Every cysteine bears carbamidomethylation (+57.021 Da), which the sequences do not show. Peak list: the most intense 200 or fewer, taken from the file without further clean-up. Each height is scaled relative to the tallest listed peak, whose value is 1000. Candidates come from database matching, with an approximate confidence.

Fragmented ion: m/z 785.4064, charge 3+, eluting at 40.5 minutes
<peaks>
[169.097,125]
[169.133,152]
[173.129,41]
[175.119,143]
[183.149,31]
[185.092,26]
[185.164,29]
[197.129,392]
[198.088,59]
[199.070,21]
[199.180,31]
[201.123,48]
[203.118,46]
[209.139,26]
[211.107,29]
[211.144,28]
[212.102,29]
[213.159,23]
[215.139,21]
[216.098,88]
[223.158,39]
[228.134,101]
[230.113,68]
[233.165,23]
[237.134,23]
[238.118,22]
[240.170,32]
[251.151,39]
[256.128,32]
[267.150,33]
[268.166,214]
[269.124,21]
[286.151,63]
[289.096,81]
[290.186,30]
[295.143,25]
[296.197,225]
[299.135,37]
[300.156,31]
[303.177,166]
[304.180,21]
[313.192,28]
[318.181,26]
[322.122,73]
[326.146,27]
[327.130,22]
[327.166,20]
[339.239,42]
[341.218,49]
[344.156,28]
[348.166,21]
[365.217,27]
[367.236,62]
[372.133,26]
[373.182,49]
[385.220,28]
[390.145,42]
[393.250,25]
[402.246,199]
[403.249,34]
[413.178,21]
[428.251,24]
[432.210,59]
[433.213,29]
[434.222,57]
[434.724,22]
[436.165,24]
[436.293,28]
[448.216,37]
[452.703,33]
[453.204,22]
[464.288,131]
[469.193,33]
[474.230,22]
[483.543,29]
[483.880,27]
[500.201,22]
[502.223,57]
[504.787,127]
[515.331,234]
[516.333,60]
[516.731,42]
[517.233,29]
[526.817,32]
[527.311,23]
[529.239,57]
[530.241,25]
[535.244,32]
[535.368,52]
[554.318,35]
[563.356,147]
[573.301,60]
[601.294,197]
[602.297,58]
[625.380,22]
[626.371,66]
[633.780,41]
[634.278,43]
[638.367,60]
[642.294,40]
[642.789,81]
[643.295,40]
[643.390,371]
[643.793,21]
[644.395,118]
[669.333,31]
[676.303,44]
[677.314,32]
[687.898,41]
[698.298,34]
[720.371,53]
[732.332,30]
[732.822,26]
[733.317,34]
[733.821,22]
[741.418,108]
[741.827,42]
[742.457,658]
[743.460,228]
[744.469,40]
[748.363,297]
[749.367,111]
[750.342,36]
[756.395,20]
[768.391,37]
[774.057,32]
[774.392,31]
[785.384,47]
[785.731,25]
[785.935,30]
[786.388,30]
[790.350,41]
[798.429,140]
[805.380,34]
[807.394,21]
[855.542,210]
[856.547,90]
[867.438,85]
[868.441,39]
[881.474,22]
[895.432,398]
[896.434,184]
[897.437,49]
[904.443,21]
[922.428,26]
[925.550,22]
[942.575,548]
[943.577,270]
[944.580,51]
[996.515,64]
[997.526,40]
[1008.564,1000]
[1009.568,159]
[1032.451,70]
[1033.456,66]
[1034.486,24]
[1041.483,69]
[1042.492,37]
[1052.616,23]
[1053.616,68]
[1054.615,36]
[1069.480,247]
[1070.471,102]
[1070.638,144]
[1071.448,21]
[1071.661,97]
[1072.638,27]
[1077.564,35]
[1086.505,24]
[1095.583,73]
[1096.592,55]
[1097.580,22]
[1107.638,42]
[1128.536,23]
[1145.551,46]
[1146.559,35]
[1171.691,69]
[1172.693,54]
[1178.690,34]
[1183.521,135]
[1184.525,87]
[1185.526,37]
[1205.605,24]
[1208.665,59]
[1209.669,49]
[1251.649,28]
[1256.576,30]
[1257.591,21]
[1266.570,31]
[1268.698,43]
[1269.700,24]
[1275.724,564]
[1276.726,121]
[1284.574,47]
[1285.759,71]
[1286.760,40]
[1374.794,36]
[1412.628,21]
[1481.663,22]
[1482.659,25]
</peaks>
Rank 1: no confident match
Neutral mass: 2353.197 Da

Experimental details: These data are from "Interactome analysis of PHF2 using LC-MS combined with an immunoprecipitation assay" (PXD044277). The sample material stems from Homo sapiens. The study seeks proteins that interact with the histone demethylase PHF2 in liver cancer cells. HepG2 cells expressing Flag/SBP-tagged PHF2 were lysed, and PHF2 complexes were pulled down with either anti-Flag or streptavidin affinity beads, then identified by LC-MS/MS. Sample conditions: strain: HepG2; material: cells; genotype: overexpression of Flag/SBP-tagged PHF2; extract: streptavidin affinity pull-down; treatment: bait: Flag/SBP-PHF2. Enzyme: trypsin. Instrument and fragmentation method: Q Exactive, HCD.